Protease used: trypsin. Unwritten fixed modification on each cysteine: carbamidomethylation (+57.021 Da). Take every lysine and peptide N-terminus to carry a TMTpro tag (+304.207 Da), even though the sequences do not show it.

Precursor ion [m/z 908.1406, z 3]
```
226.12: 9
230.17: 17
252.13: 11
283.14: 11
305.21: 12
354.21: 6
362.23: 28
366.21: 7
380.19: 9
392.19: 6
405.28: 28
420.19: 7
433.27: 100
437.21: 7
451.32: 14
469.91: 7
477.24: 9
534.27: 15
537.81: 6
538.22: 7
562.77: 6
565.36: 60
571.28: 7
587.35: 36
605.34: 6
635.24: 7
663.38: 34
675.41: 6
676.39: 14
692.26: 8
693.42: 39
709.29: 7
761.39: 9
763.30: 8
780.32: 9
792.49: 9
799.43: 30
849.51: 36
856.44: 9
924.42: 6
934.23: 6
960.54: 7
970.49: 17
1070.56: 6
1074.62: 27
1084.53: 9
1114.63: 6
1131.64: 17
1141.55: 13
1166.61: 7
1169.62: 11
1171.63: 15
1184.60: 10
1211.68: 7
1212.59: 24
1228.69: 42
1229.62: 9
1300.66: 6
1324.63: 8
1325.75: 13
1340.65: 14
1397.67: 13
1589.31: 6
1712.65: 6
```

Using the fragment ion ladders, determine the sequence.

In neutral form, the 3+ precursor at m/z 908.1406 has a mass of 2721.400 Da.

y ions: C-terminus first, starting mass water plus a proton (19.018):
y1 451.32: +432.30 = K(+304.21)
y? 565.36: +114.04 = perhaps N, or G + G
y? 693.42: +128.06 = Q
y? 792.49: +99.07 = V
y? 849.51: +57.02 = G
y? 1074.62: +225.11 = maybe P + Q; order not shown
y? 1131.64: +57.02 = G
y? 1228.69: +97.05 = P
y? 1325.75: +97.06 = P
Delta (MH+ - last y): 1396.66 = a gap, left open

b series, read from the N-terminus, beginning at a proton (1.007):
b1 362.23: +361.22 = G with the terminal +304.21
b2 433.27: +71.04 = A
b4 587.35: +154.08 = maybe G + P; order not shown
b6 799.43: +212.08 = maybe D + P; order not shown
b7 856.44: +57.01 = G
b8 970.49: +114.05 = N
b9 1084.53: +114.04 = N
b10 1141.55: +57.02 = G
b11 1212.59: +71.04 = A
b12 1340.65: +128.06 = Q
b13 1397.67: +57.02 = G

The steps fix GA[154.08][212.08]GNNGAQGPPG[225.11]GVQ[114.04]K, where a mass stands for residues that they leave open.

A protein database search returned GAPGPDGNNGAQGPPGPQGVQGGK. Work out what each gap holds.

- PG: calculated 154.074, observed 154.08
- PD: calculated 212.080, observed 212.08
- PQ: calculated 225.111, observed 225.11
- GG: calculated 114.043, observed 114.04
Total: 2721.408 Da calculated, 2721.400 Da from the precursor.

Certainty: almost certain
Peak assignments:
ion	m/z
y1	451.32
y3	565.36
y4	693.42
y5	792.49
y6	849.51
y8	1074.62
y8^2	537.81
y9	1131.64
y10	1228.69
y11	1325.75
y11^2	663.38
b1	362.23
b2	433.27
b4	587.35
b6	799.43
b7	856.44
b8	970.49
b9	1084.53
b10	1141.55
b11	1212.59
b12	1340.65
b13	1397.67
y4-H2O	675.41
y4-NH3	676.39
y7-NH3	960.54
y10-NH3	1211.68
a2	405.28
a11	1184.60
int. PQ	226.12
int. PGP	252.13
int. QGP	283.14
int. QGPP	380.19
int. PGPQG	437.21
int. PPGPQ	477.24
int. PPGPQG	534.27
int. PGPDGN	538.22
cleaved tag	305.21